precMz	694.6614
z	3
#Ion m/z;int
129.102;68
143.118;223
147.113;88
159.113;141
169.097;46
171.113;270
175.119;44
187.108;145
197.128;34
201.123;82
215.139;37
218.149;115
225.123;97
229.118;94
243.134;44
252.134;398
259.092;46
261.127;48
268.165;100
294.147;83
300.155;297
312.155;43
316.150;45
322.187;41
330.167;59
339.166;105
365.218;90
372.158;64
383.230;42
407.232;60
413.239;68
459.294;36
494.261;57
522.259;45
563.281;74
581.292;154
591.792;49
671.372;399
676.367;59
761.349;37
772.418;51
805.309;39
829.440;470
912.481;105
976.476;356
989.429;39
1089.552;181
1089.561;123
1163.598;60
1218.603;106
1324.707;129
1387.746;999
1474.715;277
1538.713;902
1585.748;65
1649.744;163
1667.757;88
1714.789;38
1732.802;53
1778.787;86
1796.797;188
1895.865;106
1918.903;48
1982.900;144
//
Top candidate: VSVEEPGNENDKYVDIM(ox)K
Match probability: 70%
Runners-up: VSVEEPGNENDKYVDLM(ox)K, probability 25%
Mass alone cannot separate the I and L versions.
Observed mass: 2080.962 Da
Identified fragments for the leading candidate:
  1538.713 y13
  1474.715 y13-CH4SO
  1796.797 y15
  1649.744 y14-H2O
  187.108 b2
  1982.900 y17
  159.113 a2
  1895.865 y16
  912.481 y7
  268.165 b3-H2O
  1667.757 y14
  147.113 y1
  1778.787 y15-H2O
  294.147 y2
  129.102 y1-H2O
  407.232 y3
  1732.802 y15-CH4SO
  1918.903 y17-CH4SO
  169.097 b2-H2O
  316.150 internal SVE
  522.259 y4
  761.349 y13-NH3^2

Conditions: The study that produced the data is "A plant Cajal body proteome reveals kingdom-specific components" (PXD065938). Origin (species): Nicotiana benthamiana. Experimental condition: material: leaf nuclear fractions and isolated Cajal bodies; extract: fluorescence-activated sorted nuclei and particles, crosslink reversed; method: label-free, Orbitrap Exploris 480, top20 HCD; pooled peak list. Digestion of the proteins employed trypsin. Peaks come from MaxQuant's processed lists, in which most multiply charged fragments are given as 1+.